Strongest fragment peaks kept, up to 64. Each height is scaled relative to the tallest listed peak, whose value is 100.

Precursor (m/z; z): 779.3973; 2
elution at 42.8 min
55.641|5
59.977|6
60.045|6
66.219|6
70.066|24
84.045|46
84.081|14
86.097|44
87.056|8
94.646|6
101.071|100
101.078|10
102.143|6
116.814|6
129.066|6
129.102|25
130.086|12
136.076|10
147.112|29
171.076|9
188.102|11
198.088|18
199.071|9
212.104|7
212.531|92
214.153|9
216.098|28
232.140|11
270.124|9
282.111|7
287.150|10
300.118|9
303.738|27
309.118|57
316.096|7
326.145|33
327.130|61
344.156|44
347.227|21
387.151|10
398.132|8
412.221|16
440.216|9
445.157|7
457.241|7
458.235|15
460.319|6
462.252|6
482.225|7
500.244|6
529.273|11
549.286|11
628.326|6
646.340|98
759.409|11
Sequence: QSQINNNLPSDSLK (prob. 99%)
Elemental formula: C64H108N20O25
Theoretical neutral mass: 1556.7794 Da
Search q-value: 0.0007
Taxon: Fructobacillus tropaeoli
Measured neutral mass: 1556.780 Da
Termini: one end was not made by the enzyme
Order taken from the database: Q1-S2, N5-L8, S12-L13
Peak annotations:
147.112: y1
347.227: y3
462.252: y4
549.286: y5
646.340: y6
216.098: b2
344.156: b3
457.241: b4
129.102: y1-H2O
130.086: y1-NH3
628.326: y6-H2O
198.088: b2-H2O
199.071: b2-NH3
326.145: b3-H2O
327.130: b3-NH3
440.216: b4-NH3
101.071: a1
188.102: a2
300.118: PSD internal
387.151: PSDS internal
412.221: NLPS internal
60.045: imm S
70.066: imm P
84.045: imm Q-NH3
84.081: imm K-NH3
86.097: imm L/I
87.056: imm N

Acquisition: Sample species: Fructobacillus tropaeoli. Recorded for this sample: strain: CRL 2034; material: cell-free extract; medium: MRSf; time: 24 h growth; extract: size-exclusion chromatography selenium peak fraction, trypsin digest. The enzyme used for digestion was trypsin. Acquired on Q Exactive HF with HCD.